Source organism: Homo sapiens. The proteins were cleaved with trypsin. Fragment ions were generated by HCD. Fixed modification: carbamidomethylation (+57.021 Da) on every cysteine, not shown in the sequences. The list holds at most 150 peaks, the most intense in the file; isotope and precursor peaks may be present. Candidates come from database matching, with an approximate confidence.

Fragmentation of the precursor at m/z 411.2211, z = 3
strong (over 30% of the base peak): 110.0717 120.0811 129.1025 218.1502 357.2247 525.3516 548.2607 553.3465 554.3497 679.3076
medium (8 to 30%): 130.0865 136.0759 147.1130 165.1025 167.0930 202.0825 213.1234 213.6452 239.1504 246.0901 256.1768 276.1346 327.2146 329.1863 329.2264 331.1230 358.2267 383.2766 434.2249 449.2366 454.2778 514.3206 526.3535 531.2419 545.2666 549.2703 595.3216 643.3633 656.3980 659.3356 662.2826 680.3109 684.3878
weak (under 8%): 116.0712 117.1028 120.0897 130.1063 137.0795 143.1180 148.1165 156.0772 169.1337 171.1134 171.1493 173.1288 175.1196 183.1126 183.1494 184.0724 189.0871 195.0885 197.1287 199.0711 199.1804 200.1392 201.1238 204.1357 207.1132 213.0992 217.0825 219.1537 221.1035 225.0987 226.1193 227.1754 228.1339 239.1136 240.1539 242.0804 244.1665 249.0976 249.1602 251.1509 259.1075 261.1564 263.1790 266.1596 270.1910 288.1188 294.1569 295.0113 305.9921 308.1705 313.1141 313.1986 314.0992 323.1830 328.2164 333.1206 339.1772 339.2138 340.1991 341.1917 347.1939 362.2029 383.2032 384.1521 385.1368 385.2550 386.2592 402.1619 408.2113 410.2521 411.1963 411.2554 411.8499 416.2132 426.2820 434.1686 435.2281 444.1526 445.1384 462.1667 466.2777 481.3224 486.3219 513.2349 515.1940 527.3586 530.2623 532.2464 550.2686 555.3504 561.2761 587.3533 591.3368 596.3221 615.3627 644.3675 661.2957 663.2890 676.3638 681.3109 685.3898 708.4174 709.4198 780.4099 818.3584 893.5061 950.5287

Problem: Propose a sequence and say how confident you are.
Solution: VRTPVMNSEAK
Estimated probability: 0.99
Runners-up: none

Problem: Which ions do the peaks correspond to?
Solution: b2-NH3++ at 120.0811, y1-H2O at 129.1025, y1-NH3 at 130.0865, y1-H2O iso1 at 130.1063, y1 at 147.1130, y1 iso1 at 148.1165, internal PV-CO at 169.1337, internal NS-H2O at 184.0724, internal SE-CO at 189.0871, internal PV at 197.1287, internal SE-H2O at 199.0711, y2-H2O at 200.1392, y2-NH3 at 201.1238, internal NS at 202.0825, internal SE at 217.0825, y2 at 218.1502, y2 iso1 at 219.1537, b2-NH3 at 239.1504, b2-NH3 iso1 at 240.1539, internal MN at 246.0901, b2 at 256.1768, internal SEA at 288.1188, internal NSE-H2O at 313.1141, y3-H2O at 329.1863, a3 at 329.2264, internal NSE at 331.1230, internal MNS at 333.1206, b3-H2O at 339.2138, b3-NH3 at 340.1991, y3 at 347.1939, b3 at 357.2247, b3 iso1 at 358.2267, internal NSEA at 402.1619, y4-H2O at 416.2132, a4 at 426.2820, y4 at 434.2249, y4 iso1 at 435.2281, b4 at 454.2778, internal MNSE at 462.1667, a5 at 525.3516, a5 iso1 at 526.3535, a5 iso2 at 527.3586, y5-H2O at 530.2623, y5-NH3 at 531.2419, y5-NH3 iso1 at 532.2464, b5 at 553.3465, b5 iso1 at 554.3497, b5 iso2 at 555.3504, y6-H2O at 661.2957, y6-NH3 at 662.2826, y6-NH3 iso1 at 663.2890, y6 at 679.3076, y6 iso1 at 680.3109, y6 iso2 at 681.3109, b6 at 684.3878, b6 iso1 at 685.3898

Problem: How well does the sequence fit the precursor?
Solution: From the calculated m/z, 411.2203, an error of +2.0 ppm follows.